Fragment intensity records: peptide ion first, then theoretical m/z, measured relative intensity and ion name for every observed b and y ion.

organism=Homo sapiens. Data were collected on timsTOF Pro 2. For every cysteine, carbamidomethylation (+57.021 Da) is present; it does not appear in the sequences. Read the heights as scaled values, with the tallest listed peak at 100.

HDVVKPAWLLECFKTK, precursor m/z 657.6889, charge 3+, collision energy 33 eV
253.0931 21 b2
376.2554 24 y3
451.2299 31 b4
463.2442 41 y7²⁺
467.2507 100 b8²⁺
523.7927 37 b9²⁺
579.3250 36 b5
612.8259 40 y9²⁺
644.8561 42 b11²⁺
696.8708 27 y11²⁺
810.4525 28 y13²⁺
812.3971 24 y6
859.9868 28 y14²⁺
925.4811 24 y7
933.4941 20 b8
1038.5652 21 y8
1224.6445 19 y9
1295.6816 29 y10

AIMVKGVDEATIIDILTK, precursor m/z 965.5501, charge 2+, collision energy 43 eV
316.1689 48 b3
361.2445 56 y3
415.2374 52 b4
474.3286 34 y4
543.3323 33 b5
589.3555 35 y5
600.3538 100 b6
699.4222 37 b7
702.4396 25 y6
814.4492 48 b8
916.5714 30 y8
987.6085 28 y9
1014.5289 57 b10
1116.6511 49 y10
1228.6606 30 b12
1231.6780 6 y11
1330.7465 29 y12
1387.7679 35 y13
1456.7716 44 b14
1515.8628 39 y14

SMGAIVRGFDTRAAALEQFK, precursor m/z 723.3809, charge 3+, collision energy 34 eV
294.1812 42 y2
347.1384 38 b4
460.2224 37 b5
567.8170 100 y10²⁺
646.3324 42 b12²⁺
717.3695 26 b14²⁺
873.9514 48 b17²⁺
877.4778 14 y8
937.9807 42 b18²⁺
975.5314 27 y18²⁺
1011.5149 27 b19²⁺
1034.5088 31 b10
1134.6266 4 y10

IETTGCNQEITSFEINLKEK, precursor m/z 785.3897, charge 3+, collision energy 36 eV
344.1816 73 b3
404.2504 46 y3
502.2508 32 b5
631.3774 71 y5
661.3718 81 y11²⁺
725.8930 55 y12²⁺
744.4614 26 y6
776.3243 60 b7
873.5040 7 y7
955.4698 76 y16²⁺
1005.9937 100 y17²⁺
1020.5724 48 y8
1033.4255 22 b9
1056.5176 84 y18²⁺
1121.0388 41 y19²⁺
1208.6521 51 y10
1321.7362 18 y11
1450.7788 5 y12

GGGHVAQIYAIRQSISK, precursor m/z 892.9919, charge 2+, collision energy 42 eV
408.1990 100 b5
479.2361 51 b6
562.3195 6 y5
607.2947 34 b7
718.4206 35 y6
720.3787 60 b8
883.4421 55 b9
902.5418 27 y8
954.4792 25 b10
1065.6051 33 y9
1178.6892 41 y10
1223.6644 47 b12
1306.7478 24 y11
1351.7229 18 b13
1377.7849 27 y12
1476.8533 33 y13

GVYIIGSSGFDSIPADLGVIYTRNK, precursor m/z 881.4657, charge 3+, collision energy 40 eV
320.1605 81 b3
433.2445 49 b4
447.2638 44 y7²⁺
475.7745 5 y8²⁺
546.3286 100 b5
589.8300 47 y10²⁺
603.3501 27 b6
673.8750 40 y12²⁺
681.3679 24 y5
690.3821 29 b7
730.4170 15 y13²⁺
773.9330 33 y14²⁺
777.4141 25 b8
794.4519 52 y6
834.4356 30 b9
893.5203 4 y7
904.9807 50 y16²⁺
933.4915 50 y17²⁺
950.5418 40 y8
977.0074 49 y18²⁺
1020.5234 36 y19²⁺
1049.0342 80 y20²⁺
1063.6259 30 y9
1096.5310 35 b11
1105.5762 28 y21²⁺
1162.1183 22 y22²⁺

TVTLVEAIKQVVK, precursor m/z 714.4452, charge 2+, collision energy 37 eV
302.1711 86 b3
415.2551 26 b4
473.3082 29 y4
514.3235 37 b5
601.4032 58 y5
643.3661 38 b6
714.4033 8 b7
714.4872 100 y6
785.5244 67 y7
827.4873 27 b8
914.5670 37 y8
1013.6354 29 y9
1083.6409 24 b10
1126.7195 39 y10
1182.7092 22 b11
1227.7671 22 y11
1281.7777 16 b12

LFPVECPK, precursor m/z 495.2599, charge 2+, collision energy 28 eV
244.1656 13 y2
261.1598 21 b2
358.2125 16 b3
404.1962 51 y3
533.2388 37 y4
632.3073 35 y5
729.3600 100 y6
876.4284 22 y7

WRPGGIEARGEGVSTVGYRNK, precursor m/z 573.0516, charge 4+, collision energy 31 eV
343.1877 42 b2
368.7086 66 y6²⁺
417.2568 20 y3
419.2325 46 y7²⁺
434.2272 66 b8²⁺
512.2778 36 b9²⁺
512.2827 54 y9²⁺
540.7935 55 y10²⁺
554.2834 9 b5
580.3202 34 y4
605.3098 47 b11²⁺
605.3148 38 y11²⁺
633.8206 100 b12²⁺
633.8255 34 y12²⁺
637.3416 92 y5
667.3674 40 b6
683.3547 88 b13²⁺
726.8707 64 b14²⁺
736.4100 25 y6
777.3946 60 b15²⁺
796.4100 53 b7
811.9159 31 y15²⁺
837.4577 73 y7
855.4395 26 b17²⁺
924.4897 30 y8
925.4794 42 y18²⁺
1209.6123 34 b11
1266.6437 5 y12